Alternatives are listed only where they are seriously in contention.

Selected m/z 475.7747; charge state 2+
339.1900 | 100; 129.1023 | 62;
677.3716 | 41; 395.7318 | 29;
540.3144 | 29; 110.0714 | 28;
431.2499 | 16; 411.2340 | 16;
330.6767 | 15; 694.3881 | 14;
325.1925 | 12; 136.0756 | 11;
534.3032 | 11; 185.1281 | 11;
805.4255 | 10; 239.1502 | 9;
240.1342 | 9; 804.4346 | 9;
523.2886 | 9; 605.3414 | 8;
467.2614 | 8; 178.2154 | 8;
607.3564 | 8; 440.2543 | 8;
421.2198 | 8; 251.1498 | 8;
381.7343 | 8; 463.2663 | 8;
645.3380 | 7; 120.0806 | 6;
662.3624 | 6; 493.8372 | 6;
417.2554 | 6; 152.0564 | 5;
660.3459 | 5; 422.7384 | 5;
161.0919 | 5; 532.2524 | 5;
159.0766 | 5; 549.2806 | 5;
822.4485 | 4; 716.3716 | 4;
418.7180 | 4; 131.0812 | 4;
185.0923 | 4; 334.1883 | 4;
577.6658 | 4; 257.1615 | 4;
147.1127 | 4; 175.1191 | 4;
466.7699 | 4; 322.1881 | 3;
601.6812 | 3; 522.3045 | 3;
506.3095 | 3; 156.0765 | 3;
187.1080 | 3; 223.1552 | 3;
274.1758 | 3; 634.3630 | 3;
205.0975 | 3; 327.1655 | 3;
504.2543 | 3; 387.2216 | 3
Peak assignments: [(161.0919, "y2 +AA"), (274.1758, "y3 +L"), (411.2340, "y4 +H"), (607.3564, "y6 +PV"), (694.3881, "y7 +S"), (822.4485, "y8 +Q"), (257.1615, "b2 +KQ"), (540.3144, "b5 +SPV"), (677.3716, "b6 +H"), (339.1900, "b6^2+"), (395.7318, "b7^2+ +L"), (431.2499, "b8^2+ +A"), (804.4346, "y8-H2O"), (805.4255, "y8-NH3"), (239.1502, "b2-H2O"), (240.1342, "b2-NH3"), (327.1655, "b3-NH3"), (522.3045, "b5-H2O"), (523.2886, "b5-NH3"), (660.3459, "b6-NH3"), (330.6767, "b6-NH3^2+"), (387.2216, "b7-NH3^2+"), (422.7384, "b8-NH3^2+"), (466.7699, "precursor-H2O^2+"), (467.2614, "precursor-NH3^2+"), (185.0923, "internal-SP"), (185.1281, "internal-LA"), (223.1552, "internal-HL-CO"), (251.1498, "internal-HL"), (322.1881, "internal-HLA"), (334.1883, "internal-PVH"), (421.2198, "internal-SPVH"), (110.0714, "Imm-H")]
Proposed peptide: KQSPVHLAA, 99%
Formula: C42H71N13O12
Monoisotopic mass: 949.5345 Da
Precursor mass error: +0.3 ppm
Cleavages seen: 7 of 8
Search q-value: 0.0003
Protein's organism: Homo sapiens

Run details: This one is from Homo sapiens. The sample: extract: HLA-I bound peptides (immunoprecipitation). Keep in mind that nobody digested this sample with a protease before measuring it. Spectra from Orbitrap Fusion Lumos, fragmentation method HCD.